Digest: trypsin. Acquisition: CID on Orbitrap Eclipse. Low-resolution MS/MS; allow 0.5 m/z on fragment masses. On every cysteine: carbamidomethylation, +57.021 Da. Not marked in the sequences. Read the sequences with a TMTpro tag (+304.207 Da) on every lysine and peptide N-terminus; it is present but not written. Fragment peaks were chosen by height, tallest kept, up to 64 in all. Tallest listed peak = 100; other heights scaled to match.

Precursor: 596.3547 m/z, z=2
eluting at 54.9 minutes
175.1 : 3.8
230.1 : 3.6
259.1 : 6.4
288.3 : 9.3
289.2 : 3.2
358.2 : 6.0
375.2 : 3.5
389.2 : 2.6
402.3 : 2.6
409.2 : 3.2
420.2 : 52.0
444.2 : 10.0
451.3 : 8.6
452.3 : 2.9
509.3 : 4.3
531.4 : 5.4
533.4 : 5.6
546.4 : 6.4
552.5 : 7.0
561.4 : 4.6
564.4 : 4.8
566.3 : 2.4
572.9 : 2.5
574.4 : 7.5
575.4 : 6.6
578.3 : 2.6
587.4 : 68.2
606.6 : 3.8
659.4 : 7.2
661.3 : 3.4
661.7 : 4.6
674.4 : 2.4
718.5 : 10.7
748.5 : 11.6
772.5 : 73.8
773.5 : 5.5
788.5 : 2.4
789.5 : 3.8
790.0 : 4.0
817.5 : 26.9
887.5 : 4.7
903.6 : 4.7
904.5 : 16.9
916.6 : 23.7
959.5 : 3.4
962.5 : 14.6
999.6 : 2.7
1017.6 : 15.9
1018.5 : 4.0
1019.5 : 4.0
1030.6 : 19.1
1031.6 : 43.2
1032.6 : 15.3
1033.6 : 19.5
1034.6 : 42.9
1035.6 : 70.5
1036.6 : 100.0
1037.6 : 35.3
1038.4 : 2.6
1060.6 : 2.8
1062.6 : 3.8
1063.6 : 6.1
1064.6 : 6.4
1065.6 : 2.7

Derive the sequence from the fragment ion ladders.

Precursor at m/z 596.3547 and 2+, hence neutral mass 1190.695 Da.

y ladder as read from the C-terminus, with water plus a proton (19.018) as the base:
y1 175.1: +156.1 = R
y3 375.2: +200.1 = a gap consistent with A + E, or L/I + S, or T + V
y 531.4: +156.2 = a gap consistent with R, or G + V
y 659.4: +128.0 = Q
y 772.5: +113.1 = L/I
Between the last y ion and the whole peptide (MH+): 419.2 = D with the terminal +304.21

Stepping through the b ions from the N-terminus, beginning from a proton (1.007):
b1 420.2: +419.2 = D with the terminal +304.21
b2 533.4: +113.2 = L/I
b3 661.3: +127.9 = Q
b4 718.5: +57.2 = G
b5 817.5: +99.0 = V
b6 916.6: +99.1 = V
b7 1017.6: +101.0 = T
Beyond the last b ion, up to the whole peptide (MH+, less water): 156.1 = R

The peptide that matches is DLQGVVTR, with a calculated mass of 1190.694 Da. The masses do not tell L from I, so that choice is not read from the ladders.

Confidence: 99%
What each peak is: 175.1: y1 | 375.2: y3 | 531.4: y5 | 659.4: y6 | 772.5: y7 | 420.2: b1 | 533.4: b2 | 661.3: b3 | 718.5: b4 | 817.5: b5 | 916.6: b6 | 1017.6: b7 | 358.2: y3-NH3 | 999.6: b7-H2O | 587.4: p-H2O++ | 773.5: y7 iso1 | 1018.5: b7 iso1